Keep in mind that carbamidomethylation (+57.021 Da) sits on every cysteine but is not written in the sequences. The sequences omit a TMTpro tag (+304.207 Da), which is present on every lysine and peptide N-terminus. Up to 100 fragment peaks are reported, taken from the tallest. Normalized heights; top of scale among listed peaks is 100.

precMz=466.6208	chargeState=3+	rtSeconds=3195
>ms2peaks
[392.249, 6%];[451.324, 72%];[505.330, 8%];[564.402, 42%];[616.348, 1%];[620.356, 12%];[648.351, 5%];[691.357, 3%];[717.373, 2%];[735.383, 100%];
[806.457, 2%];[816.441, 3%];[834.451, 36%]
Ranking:
- SLDDVIK (leaning, 80%)
- TVDDVIK (doubtful, 20%)
Ion assignments under the best match:
392.249 → b1
505.330 → b2
564.402 → y2
620.356 → b3
717.373 → b4-H2O
735.383 → b4
806.457 → a5
816.441 → b5-H2O
834.451 → b5

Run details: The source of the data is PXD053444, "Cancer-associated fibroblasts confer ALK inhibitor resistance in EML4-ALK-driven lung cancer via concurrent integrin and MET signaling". Species of origin: Homo sapiens. The peptides come from proteins digested with trypsin. Measurements were performed with Q Exactive as the instrument.